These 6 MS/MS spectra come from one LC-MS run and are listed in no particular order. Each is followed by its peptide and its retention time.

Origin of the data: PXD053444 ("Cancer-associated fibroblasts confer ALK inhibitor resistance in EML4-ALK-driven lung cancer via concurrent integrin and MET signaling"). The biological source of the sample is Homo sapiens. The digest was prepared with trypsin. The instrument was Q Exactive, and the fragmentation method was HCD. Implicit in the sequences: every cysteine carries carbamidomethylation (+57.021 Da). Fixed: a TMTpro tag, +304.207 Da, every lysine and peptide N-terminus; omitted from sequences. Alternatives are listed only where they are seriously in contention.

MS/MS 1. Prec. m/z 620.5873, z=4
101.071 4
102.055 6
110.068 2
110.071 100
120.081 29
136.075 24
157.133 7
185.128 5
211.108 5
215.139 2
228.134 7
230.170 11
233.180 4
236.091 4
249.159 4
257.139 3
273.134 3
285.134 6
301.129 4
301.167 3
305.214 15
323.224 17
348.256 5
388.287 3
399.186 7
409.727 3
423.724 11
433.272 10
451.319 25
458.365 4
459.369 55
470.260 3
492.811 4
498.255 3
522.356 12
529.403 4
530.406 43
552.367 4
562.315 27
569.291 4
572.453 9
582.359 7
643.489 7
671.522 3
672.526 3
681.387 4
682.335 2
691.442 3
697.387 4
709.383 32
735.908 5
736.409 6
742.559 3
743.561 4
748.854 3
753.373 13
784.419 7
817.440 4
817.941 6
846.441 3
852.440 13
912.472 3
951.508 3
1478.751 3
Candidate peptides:
1. QEFHYIEEDLYRTK (0.90)
Fragment annotation: immonium Q at 101.071, immonium E at 102.055, immonium H at 110.071, immonium F at 120.081, immonium Y at 136.075, internal FH-28 at 257.139, internal HY-28 at 273.134, internal FH at 285.134, internal HY at 301.129, intact tag at 305.214, b4^2 at 423.724, b1 at 433.272, y1 at 451.319, y5^2 at 492.811, y2 at 552.367, b2 at 562.315, a3 at 681.387, y3-17 at 691.442, b3 at 709.383, y9^2 at 735.908, y9^2 isotope at 736.409, y10^2 at 817.440, y10^2 isotope at 817.941, b4 at 846.441
tR = 55.8 min

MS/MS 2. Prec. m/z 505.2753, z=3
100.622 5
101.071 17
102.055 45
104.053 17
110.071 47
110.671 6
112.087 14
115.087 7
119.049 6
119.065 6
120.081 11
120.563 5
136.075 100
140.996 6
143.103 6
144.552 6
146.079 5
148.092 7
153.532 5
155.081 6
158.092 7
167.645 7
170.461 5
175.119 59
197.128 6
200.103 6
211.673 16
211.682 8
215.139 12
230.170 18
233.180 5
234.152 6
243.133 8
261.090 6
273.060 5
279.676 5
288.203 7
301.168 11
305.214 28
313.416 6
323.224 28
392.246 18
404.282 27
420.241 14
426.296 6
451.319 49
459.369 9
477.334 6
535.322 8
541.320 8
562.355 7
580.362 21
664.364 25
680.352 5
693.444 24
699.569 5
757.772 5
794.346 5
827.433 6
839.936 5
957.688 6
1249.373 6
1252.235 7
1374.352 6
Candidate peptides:
1. VMEYENRIR (0.99)
Fragment annotation: immonium E at 102.055, immonium M at 104.053, immonium R-17 at 112.087, immonium Y at 136.075, y1-17 at 158.092, y1 at 175.119, y4^2 at 279.676, y2 at 288.203, intact tag at 305.214, b1 at 404.282, b2 at 535.322, y4-17 at 541.320, b3 at 664.364, b4 at 827.433
tR = 39.8 min

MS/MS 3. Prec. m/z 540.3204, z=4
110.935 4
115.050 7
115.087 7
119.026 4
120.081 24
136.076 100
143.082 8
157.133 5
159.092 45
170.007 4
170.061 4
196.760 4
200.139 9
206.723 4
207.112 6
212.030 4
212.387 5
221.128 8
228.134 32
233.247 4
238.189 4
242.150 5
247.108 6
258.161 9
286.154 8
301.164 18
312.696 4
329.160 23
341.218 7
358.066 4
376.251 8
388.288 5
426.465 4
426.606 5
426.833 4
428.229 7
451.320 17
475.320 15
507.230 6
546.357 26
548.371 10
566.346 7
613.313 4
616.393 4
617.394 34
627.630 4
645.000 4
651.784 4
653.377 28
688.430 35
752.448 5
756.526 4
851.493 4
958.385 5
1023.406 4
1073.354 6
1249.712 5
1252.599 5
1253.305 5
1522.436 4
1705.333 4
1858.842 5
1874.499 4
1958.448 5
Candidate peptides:
1. AVAAAYTFLQRNPK (0.99)
Fragment annotation: internal AA-28 at 115.087, immonium F at 120.081, immonium Y at 136.076, internal AA at 143.082, internal LQ at 242.150, b1 at 376.251, y1 at 451.320, b2 at 475.320, b3 at 546.357, y2 at 548.371, b4 at 617.394, b5 at 688.430, b6 at 851.493
tR = 58.5 min

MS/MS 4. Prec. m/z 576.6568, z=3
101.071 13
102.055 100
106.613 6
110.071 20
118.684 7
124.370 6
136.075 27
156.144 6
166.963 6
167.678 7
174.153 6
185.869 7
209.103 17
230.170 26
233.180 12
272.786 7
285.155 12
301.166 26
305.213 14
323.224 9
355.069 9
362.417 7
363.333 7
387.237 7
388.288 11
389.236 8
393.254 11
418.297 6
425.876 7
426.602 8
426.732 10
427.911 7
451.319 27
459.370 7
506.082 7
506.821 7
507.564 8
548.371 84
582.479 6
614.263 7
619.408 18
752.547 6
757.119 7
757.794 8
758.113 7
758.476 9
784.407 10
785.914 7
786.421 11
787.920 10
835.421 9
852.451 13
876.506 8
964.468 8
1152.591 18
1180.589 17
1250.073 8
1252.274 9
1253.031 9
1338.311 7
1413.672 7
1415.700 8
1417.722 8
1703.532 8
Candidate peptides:
1. FREDEQAPK (0.98)
Fragment annotation: immonium Q at 101.071, immonium E at 102.055, intact tag at 305.213, b4^2 at 426.732, y1 at 451.319, y2 at 548.371, y3 at 619.408, b4-17 at 835.421, b4 at 852.451, y5 at 876.506, b5-17 at 964.468, a7 at 1152.591, b7 at 1180.589
tR = 35.3 min

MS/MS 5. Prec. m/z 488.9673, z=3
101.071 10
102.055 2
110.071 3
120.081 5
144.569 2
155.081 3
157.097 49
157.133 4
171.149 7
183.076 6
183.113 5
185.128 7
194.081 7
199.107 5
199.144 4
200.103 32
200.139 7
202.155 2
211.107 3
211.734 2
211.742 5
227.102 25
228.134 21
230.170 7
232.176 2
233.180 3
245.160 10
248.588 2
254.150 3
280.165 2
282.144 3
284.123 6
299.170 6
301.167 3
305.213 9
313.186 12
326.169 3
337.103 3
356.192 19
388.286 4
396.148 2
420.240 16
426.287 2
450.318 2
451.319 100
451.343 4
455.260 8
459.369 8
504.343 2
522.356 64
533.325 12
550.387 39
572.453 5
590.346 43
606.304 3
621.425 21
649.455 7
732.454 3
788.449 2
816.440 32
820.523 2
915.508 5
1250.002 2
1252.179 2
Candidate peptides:
1. DIGPEVVK (0.99)
Fragment annotation: immonium E at 102.055, internal GPE at 284.123, intact tag at 305.213, internal PEV at 326.169, b1 at 420.240, y1 at 451.319, b2 at 533.325, y2 at 550.387, b3 at 590.346, y3 at 649.455, a5 at 788.449, b5 at 816.440, b6 at 915.508
tR = 48.8 min

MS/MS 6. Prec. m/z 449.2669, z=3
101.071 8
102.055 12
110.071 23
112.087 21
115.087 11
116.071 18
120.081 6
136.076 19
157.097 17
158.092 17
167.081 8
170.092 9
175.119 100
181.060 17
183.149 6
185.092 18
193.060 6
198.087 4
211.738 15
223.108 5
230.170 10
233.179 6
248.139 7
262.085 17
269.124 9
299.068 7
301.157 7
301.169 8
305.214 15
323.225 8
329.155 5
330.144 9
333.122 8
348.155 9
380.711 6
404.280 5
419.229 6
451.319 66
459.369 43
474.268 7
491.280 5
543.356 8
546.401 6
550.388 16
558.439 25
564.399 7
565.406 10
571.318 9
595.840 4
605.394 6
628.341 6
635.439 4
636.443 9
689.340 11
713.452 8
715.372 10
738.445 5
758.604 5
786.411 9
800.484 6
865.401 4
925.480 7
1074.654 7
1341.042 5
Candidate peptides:
1. VRASGPGLER (0.99)
Fragment annotation: immonium E at 102.055, immonium R-17 at 112.087, y1-17 at 158.092, y1 at 175.119, intact tag at 305.214, b1 at 404.280, y4 at 474.268, b2-17 at 543.356, y5 at 571.318, y6 at 628.341, y7 at 715.372, y8 at 786.411, y9-17 at 925.480
tR = 27.9 min